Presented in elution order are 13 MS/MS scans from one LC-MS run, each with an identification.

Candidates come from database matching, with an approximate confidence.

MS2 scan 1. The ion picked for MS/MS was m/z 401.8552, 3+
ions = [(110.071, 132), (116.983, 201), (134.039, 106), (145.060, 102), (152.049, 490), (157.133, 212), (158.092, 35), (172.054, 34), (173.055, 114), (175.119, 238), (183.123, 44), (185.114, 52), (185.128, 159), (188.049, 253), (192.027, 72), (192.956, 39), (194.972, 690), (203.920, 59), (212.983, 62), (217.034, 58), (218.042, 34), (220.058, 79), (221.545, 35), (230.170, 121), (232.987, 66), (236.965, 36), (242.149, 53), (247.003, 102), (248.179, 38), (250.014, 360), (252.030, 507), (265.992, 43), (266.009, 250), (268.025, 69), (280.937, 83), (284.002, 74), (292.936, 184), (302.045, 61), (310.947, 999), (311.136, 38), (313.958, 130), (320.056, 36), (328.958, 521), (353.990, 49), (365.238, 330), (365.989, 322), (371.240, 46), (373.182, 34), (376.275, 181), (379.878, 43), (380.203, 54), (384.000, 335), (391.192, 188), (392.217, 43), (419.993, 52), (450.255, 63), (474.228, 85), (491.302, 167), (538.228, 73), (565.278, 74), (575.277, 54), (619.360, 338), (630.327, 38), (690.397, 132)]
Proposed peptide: [TMT6plex]-DGYTM[Oxidation]TDR
Match probability: 90%
PTMs: a TMT 6/10/11-plex tag on the N-terminus and oxidation on M5; Chemical formula: C46[13C]4H79N12[15N]O19S; Precursor neutral mass: 1202.544 Da
Assigned peaks: y1-NH3 = 158.092, y1 = 175.119, intact tag = 230.170, y5-H2O 2+ = 311.136, y3-H2O = 373.182, y3 = 391.192, y4-CH4SO = 474.228, y4 = 538.228, b3 = 565.278, y5-CH4SO = 575.277

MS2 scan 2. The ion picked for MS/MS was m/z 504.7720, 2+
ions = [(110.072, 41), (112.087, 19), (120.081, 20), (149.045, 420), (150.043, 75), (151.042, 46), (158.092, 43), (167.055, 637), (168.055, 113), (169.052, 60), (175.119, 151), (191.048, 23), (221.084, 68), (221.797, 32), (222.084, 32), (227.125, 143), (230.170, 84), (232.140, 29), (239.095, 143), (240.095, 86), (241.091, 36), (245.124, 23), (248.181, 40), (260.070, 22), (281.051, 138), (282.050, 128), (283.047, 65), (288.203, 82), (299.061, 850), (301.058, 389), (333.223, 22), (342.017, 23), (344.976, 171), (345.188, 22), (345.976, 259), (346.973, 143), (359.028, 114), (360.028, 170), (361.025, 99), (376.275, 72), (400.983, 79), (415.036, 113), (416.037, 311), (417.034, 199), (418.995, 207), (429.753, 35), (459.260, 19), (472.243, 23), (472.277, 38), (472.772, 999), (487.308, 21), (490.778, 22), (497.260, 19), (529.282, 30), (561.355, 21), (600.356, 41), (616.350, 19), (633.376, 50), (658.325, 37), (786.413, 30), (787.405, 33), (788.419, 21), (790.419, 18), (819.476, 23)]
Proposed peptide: [TMT6plex]-GLAEM[Oxidation]SR
Match probability: 90%
PTMs: a TMT 6/10/11-plex tag on the N-terminus and oxidation on M5; Chemical formula: C38[13C]4H74N11[15N]O14S; Precursor neutral mass: 1007.529 Da
Assigned peaks: imm R-NH3 = 112.087, y1-NH3 = 158.092, y1 = 175.119, intact tag = 230.170, y2-NH3 = 245.124, y3-CH4SO = 345.188, p-CH4SO 2+ = 472.772, b4 = 600.356

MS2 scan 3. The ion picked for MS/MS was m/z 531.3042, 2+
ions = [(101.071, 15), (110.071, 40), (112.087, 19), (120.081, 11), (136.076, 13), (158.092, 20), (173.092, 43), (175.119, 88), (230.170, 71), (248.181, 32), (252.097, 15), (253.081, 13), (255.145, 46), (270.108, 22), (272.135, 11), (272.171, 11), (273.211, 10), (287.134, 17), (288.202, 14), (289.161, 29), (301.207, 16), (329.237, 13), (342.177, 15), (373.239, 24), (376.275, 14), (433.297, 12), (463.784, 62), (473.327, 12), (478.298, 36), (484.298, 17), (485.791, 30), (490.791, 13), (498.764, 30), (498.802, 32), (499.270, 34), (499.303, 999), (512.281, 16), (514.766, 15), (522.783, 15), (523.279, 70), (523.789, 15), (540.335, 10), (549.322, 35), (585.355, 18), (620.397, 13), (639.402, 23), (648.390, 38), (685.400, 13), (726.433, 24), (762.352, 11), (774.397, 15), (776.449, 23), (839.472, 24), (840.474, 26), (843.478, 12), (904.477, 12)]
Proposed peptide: [TMT6plex]-M[Oxidation]NLVSPR
Match probability: 90%
PTMs: a TMT 6/10/11-plex tag on the N-terminus and oxidation on M1; Chemical formula: C42[13C]4H81N12[15N]O13S; Precursor neutral mass: 1060.594 Da
Assigned peaks: imm R-NH3 = 112.087, y1-NH3 = 158.092, y1 = 175.119, intact tag = 230.170, y2-NH3 = 255.145, y2 = 272.171, y3-NH3 = 342.177, p-CH4SO 2+ = 499.303, p-NH3 2+ = 522.783, b3-CH4SO = 540.335, b4-CH4SO = 639.402, y6 = 685.400, b5-CH4SO = 726.433

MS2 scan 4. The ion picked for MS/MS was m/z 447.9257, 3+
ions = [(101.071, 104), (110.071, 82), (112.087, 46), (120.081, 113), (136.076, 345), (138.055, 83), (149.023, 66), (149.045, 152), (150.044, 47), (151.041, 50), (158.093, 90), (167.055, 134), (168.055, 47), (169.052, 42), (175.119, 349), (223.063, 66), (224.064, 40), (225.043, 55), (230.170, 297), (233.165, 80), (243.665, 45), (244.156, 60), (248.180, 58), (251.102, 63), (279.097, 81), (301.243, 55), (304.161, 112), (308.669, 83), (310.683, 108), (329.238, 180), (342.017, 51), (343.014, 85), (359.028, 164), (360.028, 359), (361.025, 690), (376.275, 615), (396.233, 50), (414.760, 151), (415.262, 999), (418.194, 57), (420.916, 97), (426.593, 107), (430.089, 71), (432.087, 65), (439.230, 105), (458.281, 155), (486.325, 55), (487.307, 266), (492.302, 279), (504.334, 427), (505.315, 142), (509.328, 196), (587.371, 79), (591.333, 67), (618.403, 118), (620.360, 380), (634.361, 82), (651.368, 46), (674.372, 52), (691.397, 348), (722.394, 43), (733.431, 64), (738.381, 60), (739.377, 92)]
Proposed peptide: [TMT6plex]-VYQAM[Oxidation]QK[TMT6plex]
Match probability: 99%
PTMs: a TMT 6/10/11-plex tag on the N-terminus, oxidation on M5 and a TMT 6/10/11-plex tag on K7; Chemical formula: C54[13C]8H102N12[15N]2O16S; Precursor neutral mass: 1340.755 Da
Assigned peaks: imm Q = 101.071, imm Y = 136.076, intact tag = 230.170, y2-NH3 2+ = 244.156, a1 = 301.243, b1 = 329.238, y1 = 376.275, p-CH4SO 3+ = 426.593, y2-H2O = 486.325, y2-NH3 = 487.307, b2 = 492.302, y2 = 504.334, y3-CH4SO = 587.371, b3 = 620.360, y3 = 651.368, b4-NH3 = 674.372, b4 = 691.397

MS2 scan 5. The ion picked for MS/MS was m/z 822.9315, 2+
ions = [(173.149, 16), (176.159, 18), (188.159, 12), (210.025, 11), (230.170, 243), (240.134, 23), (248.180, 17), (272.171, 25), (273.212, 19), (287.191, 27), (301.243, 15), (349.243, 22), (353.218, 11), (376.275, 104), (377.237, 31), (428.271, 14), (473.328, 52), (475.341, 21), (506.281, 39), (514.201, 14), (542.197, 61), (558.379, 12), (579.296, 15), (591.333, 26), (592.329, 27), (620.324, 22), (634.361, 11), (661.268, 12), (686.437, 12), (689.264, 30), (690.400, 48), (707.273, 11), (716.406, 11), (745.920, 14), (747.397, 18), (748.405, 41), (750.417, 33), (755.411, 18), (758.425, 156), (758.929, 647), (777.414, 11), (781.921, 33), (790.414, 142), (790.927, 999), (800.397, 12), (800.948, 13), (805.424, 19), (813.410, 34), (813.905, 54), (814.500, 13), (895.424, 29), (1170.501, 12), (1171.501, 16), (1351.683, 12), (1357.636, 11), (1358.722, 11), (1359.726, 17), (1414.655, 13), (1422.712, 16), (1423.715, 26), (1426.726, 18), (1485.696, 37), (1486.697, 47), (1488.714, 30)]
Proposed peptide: [TMT6plex]-FENM[Oxidation]GAQM[Oxidation]VK[TMT6plex]
Match probability: 90%
PTMs: a TMT 6/10/11-plex tag on the N-terminus, oxidation on M4, oxidation on M8 and a TMT 6/10/11-plex tag on K10; Chemical formula: C65[13C]8H119N15[15N]2O21S2; Precursor neutral mass: 1643.848 Da
Assigned peaks: intact tag = 230.170, a1 = 349.243, y1 = 376.275, b1 = 377.237, y2 = 475.341, b2 = 506.281, y3-CH4SO = 558.379, a3 = 592.329, b3 = 620.324, y4-CH4SO = 686.437, p-CH4SO 2+ = 790.927, y6-CH4SO = 814.500, b6 = 895.424, b8 = 1170.501, b8 iso1 = 1171.501

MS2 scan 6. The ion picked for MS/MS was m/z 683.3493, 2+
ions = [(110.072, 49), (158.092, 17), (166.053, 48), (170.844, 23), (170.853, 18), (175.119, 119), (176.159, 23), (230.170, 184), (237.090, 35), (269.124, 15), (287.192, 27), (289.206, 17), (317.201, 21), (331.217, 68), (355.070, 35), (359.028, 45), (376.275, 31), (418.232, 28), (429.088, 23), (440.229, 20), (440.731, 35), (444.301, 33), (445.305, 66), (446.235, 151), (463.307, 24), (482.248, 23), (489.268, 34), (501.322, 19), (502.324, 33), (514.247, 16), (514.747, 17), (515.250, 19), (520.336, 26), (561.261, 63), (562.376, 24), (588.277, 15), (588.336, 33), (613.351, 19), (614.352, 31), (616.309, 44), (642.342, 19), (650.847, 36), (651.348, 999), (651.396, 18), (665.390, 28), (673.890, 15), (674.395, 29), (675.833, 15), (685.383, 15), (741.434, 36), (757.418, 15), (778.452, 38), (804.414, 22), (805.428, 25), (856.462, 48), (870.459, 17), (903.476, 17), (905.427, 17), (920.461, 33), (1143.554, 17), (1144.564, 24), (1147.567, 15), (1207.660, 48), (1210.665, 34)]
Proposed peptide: [TMT6plex]-SM[Oxidation]LLDDAAER
Match probability: 90%
PTMs: a TMT 6/10/11-plex tag on the N-terminus and oxidation on M2; Chemical formula: C53[13C]4H97N14[15N]O21S; Precursor neutral mass: 1364.684 Da
Assigned peaks: y1-NH3 = 158.092, y1 = 175.119, intact tag = 230.170, a1 = 289.206, b1 = 317.201, y4 = 446.235, y5 = 561.261, p-CH4SO 2+ = 651.348, b5-CH4SO = 741.434, b5 = 805.428, b6-CH4SO = 856.462, b6 = 920.461

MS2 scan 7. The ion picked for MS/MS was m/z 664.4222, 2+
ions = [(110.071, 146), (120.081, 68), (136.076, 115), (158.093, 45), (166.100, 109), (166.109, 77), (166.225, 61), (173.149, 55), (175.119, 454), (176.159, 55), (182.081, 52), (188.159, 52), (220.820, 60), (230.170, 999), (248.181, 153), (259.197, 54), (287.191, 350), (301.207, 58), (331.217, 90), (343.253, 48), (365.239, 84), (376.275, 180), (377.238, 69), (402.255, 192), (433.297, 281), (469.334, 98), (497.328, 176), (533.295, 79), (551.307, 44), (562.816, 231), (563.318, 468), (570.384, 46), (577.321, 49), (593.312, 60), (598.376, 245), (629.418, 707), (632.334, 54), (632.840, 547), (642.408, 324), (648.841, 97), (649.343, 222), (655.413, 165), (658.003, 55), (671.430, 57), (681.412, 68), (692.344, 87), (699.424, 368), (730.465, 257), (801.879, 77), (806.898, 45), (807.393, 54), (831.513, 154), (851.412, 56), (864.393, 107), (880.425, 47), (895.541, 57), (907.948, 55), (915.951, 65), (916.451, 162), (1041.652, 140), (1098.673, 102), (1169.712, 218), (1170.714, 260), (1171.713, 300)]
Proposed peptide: [TMT6plex]-GPLTTPVGK[TMT6plex]
Match probability: 99%
PTMs: a TMT 6/10/11-plex tag on the N-terminus and a TMT 6/10/11-plex tag on K9; Chemical formula: C55[13C]8H108N12[15N]2O16; Precursor neutral mass: 1326.830 Da
Assigned peaks: intact tag = 230.170, a1 = 259.197, b1 = 287.191, y1 = 376.275, y2 = 433.297, a3 = 469.334, b3 = 497.328, a4 = 570.384, b4 = 598.376, y4 = 629.418, p-H2O 2+ = 655.413, a5 = 671.430, b5-H2O = 681.412, b5 = 699.424, y5 = 730.465, y6 = 831.513, b7 = 895.541, y8 = 1041.652

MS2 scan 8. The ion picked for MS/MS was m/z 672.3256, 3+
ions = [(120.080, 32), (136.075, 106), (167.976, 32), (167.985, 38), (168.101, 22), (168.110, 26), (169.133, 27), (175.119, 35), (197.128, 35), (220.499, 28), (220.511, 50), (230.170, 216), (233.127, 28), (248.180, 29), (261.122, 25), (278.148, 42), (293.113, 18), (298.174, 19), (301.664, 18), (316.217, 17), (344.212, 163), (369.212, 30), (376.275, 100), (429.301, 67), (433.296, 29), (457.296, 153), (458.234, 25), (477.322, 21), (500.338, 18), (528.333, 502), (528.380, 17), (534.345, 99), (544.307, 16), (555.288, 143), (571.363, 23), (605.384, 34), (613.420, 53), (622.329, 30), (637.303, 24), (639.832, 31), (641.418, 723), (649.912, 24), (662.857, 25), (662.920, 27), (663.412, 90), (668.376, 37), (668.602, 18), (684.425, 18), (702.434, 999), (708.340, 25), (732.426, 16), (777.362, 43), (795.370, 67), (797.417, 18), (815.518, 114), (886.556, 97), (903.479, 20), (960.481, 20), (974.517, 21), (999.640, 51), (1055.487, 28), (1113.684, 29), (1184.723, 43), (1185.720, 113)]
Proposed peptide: [TMT6plex]-YEDASPYYELPPGER
Match probability: 90%
PTMs: a TMT 6/10/11-plex tag on the N-terminus; Chemical formula: C89[13C]4H132N19[15N]O30; Precursor neutral mass: 2013.955 Da
Assigned peaks: imm Y = 136.075, y1 = 175.119, intact tag = 230.170, y5 2+ = 278.148, y4 = 458.234, y5 = 555.288, b3 = 637.303, y6 = 668.376, b4 = 708.340, b5-H2O = 777.362, b5 = 795.370, y7 = 797.417, y8 = 960.481, b7 = 1055.487

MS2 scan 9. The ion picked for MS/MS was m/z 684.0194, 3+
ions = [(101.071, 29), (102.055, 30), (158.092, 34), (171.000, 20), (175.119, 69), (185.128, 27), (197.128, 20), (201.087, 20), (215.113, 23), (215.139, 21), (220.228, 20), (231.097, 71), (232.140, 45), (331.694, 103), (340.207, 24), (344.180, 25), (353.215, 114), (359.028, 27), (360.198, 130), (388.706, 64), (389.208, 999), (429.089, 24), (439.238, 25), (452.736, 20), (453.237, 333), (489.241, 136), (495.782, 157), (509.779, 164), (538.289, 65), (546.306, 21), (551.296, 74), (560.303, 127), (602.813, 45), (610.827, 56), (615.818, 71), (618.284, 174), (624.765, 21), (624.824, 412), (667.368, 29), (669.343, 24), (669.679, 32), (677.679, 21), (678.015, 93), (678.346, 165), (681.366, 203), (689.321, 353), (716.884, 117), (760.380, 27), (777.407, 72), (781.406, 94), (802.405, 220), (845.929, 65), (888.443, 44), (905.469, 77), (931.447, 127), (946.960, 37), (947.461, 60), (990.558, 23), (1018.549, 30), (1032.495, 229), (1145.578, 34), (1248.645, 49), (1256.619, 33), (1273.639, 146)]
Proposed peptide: [TMT6plex]-RFEDQITELAEEQGR
Match probability: 99%
PTMs: a TMT 6/10/11-plex tag on the N-terminus; Chemical formula: C84[13C]4H141N24[15N]O31; Precursor neutral mass: 2049.036 Da
Assigned peaks: imm Q = 101.071, imm E = 102.055, y1-NH3 = 158.092, y1 = 175.119, internal-LA = 185.128, internal-IT-H2O = 197.128, internal-AE = 201.087, y2-NH3 = 215.113, internal-IT = 215.139, internal-TE = 231.097, y2 = 232.140, b3 2+ = 331.694, internal-ITE = 344.180, y3 = 360.198, b4 2+ = 389.208, b5 2+ = 453.237, y4 = 489.241, b6 2+ = 509.779, b7-H2O 2+ = 551.296, b7 2+ = 560.303, b8-H2O 2+ = 615.818, y5 = 618.284, b8 2+ = 624.824, p-H2O 3+ = 678.015, p-NH3 3+ = 678.346, b9 2+ = 681.366, y6 = 689.321, b10 2+ = 716.884, b4-NH3 = 760.380, b4 = 777.407, b11 2+ = 781.406, y7 = 802.405, b12 2+ = 845.929, b5-NH3 = 888.443, b5 = 905.469, y8 = 931.447, a6 = 990.558, b6 = 1018.549, y9 = 1032.495, y10 = 1145.578, b8 = 1248.645, y11-NH3 = 1256.619, y11 = 1273.639

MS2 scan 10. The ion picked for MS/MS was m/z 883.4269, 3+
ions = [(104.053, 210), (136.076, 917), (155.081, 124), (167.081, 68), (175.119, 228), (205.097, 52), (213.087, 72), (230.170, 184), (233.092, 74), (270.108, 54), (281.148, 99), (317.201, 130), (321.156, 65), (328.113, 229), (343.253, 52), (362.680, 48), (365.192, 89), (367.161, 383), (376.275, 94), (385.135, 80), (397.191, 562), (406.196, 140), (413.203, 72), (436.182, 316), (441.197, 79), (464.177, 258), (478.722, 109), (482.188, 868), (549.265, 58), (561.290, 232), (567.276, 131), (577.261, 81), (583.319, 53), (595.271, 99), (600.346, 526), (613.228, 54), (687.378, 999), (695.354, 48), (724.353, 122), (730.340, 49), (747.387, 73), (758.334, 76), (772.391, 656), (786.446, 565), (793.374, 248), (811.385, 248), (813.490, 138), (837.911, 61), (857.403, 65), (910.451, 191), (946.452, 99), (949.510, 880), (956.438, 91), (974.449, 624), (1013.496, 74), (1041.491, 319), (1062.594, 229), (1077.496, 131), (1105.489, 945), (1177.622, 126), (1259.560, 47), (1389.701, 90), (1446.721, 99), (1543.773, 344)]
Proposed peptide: [TMT6plex]-SPM[Oxidation]YSYMPGPDDIYVSPSQIR
Match probability: 99%
PTMs: a TMT 6/10/11-plex tag on the N-terminus and oxidation on M3; Chemical formula: C115[13C]4H179N26[15N]O37S2; Precursor neutral mass: 2647.259 Da
Assigned peaks: imm M = 104.053, imm Y = 136.076, internal-PG = 155.081, y1 = 175.119, internal-PD = 213.087, intact tag = 230.170, internal-GPD = 270.108, b1 = 317.201, internal-PDD = 328.113, internal-PGPD = 367.161, internal-GPDD = 385.135, internal-PDDI = 441.197, internal-PGPDD = 482.188, b3 = 561.290, y5-NH3 = 583.319, internal-PGPDDI = 595.271, y5 = 600.346, y6 = 687.378, y12 2+ = 695.354, b4 = 724.353, b5-CH4SO = 747.387, y14 2+ = 772.391, y7 = 786.446, b5-H2O = 793.374, b5 = 811.385, y15 2+ = 837.911, b6-CH4SO = 910.451, a6 = 946.452, y8 = 949.510, b6-H2O = 956.438, b6 = 974.449, b7-CH4SO = 1041.491, y9 = 1062.594, a7 = 1077.496, b7 = 1105.489, y10 = 1177.622, b9 = 1259.560, y12 = 1389.701, y13 = 1446.721, y14 = 1543.773

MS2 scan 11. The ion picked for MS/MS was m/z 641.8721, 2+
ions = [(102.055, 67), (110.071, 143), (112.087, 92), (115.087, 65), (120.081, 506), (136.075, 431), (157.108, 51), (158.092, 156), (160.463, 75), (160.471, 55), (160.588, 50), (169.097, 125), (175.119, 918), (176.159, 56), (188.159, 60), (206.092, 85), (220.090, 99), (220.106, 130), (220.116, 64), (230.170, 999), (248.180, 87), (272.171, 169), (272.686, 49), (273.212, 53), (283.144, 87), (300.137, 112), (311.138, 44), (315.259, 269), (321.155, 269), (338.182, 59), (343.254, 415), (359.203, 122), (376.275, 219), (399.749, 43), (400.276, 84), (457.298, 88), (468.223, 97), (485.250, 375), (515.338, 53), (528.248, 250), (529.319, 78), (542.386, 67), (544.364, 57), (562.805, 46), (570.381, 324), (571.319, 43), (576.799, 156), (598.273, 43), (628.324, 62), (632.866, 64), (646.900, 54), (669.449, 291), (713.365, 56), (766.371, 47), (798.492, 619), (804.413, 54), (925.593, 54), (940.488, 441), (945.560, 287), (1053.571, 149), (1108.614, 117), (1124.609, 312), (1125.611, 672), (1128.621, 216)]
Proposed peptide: [TMT6plex]-LGGLVEFYR
Match probability: 99%
PTMs: a TMT 6/10/11-plex tag on the N-terminus; Chemical formula: C58[13C]4H96N13[15N]O15; Precursor neutral mass: 1281.730 Da
Assigned peaks: imm E = 102.055, imm R-NH3 = 112.087, imm F = 120.081, imm Y = 136.075, y1-H2O = 157.108, y1-NH3 = 158.092, y1 = 175.119, intact tag = 230.170, internal-FY-CO = 283.144, internal-FY = 311.138, a1 = 315.259, y2-NH3 = 321.155, y2 = 338.182, b1 = 343.254, b2 = 400.276, b3 = 457.298, y3-NH3 = 468.223, y3 = 485.250, a4 = 542.386, b4 = 570.381, p-H2O 2+ = 632.866, b5 = 669.449, y5 = 713.365, b6 = 798.492, y8 = 940.488, b7 = 945.560, b8 = 1108.614

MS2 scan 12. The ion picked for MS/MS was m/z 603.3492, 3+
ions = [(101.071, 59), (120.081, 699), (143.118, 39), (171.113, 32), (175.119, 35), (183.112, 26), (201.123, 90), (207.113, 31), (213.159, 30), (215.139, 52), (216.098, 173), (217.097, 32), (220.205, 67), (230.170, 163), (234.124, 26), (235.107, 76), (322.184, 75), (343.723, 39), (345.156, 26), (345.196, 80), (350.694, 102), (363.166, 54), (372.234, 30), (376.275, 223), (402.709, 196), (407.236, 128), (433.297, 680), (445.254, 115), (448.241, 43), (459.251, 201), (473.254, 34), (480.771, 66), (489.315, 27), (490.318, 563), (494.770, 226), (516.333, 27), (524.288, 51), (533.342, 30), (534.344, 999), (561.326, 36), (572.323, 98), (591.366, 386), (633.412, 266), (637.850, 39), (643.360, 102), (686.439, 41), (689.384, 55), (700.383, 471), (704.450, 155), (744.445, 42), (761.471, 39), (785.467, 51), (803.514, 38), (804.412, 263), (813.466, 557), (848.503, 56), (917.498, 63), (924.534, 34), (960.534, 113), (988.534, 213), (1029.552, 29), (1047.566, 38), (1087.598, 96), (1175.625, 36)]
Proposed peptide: [TMT6plex]-DQVAGLFSQVTGK[TMT6plex]
Match probability: 99%
PTMs: a TMT 6/10/11-plex tag on the N-terminus and a TMT 6/10/11-plex tag on K13; Chemical formula: C75[13C]8H136N18[15N]2O24; Precursor neutral mass: 1807.026 Da
Assigned peaks: imm Q = 101.071, imm F = 120.081, internal-VA-CO = 143.118, internal-VA = 171.113, internal-VT-H2O = 183.112, internal-VT = 201.123, internal-FS-CO = 207.113, internal-SQ = 216.098, internal-FS-H2O = 217.097, intact tag = 230.170, internal-FS = 235.107, internal-FSQ-H2O = 345.156, b1 = 345.196, internal-FSQ = 363.166, y5-H2O 2+ = 372.234, y1 = 376.275, y2 = 433.297, b2 = 473.254, y3-H2O = 516.333, y3 = 534.344, b3 = 572.323, y4 = 633.412, b4 = 643.360, b5 = 700.383, y5-NH3 = 744.445, y5 = 761.471, a6 = 785.467, b6 = 813.466, y6 = 848.503, b7 = 960.534, b8-H2O = 1029.552, b8 = 1047.566, b9 = 1175.625

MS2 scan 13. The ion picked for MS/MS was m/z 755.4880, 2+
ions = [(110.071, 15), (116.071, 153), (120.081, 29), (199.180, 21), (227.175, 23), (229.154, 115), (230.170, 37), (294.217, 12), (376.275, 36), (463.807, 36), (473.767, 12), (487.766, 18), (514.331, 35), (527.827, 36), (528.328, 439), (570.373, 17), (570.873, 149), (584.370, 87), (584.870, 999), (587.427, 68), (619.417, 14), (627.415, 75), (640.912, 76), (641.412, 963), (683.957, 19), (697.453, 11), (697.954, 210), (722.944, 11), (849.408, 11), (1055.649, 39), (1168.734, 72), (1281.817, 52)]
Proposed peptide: [TMT6plex]-K[TMT6plex]PLEEIILP
Match probability: 99%
PTMs: a TMT 6/10/11-plex tag on the N-terminus and a TMT 6/10/11-plex tag on K1; Chemical formula: C66[13C]8H126N12[15N]2O18; Precursor neutral mass: 1508.961 Da
Assigned peaks: y1 = 116.071, internal-II-CO = 199.180, internal-II = 227.175, y2 = 229.154, intact tag = 230.170, b4 2+ = 463.807, b5 2+ = 528.328, y5 = 584.370, b6 2+ = 584.870, b1 = 587.427, b7 2+ = 641.412, b8 2+ = 697.954, b5 = 1055.649, b6 = 1168.734, b7 = 1281.817

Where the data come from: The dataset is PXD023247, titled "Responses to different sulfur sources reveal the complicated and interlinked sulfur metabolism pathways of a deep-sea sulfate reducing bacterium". Organism(s): Oceanidesulfovibrio marinus. A sulfate-reducing bacterium isolated from deep-sea cold seep sediment was grown in sulfate-reducing medium with different added sulfur sources (sulfate, thiosulfate, sulfite, sulfide) or incubated in situ at a cold seep versus the laboratory, and its proteome was compared by TMT-labelled quantitative proteomics. The runs are high-pH reverse-phase fractions of a pooled TMT-labelled peptide mixture. Sample details: run type: fraction series; strain: CS1; material: cells. Proteins were proteolysed with trypsin. Which instrument and fragmentation? Q Exactive Plus and HCD.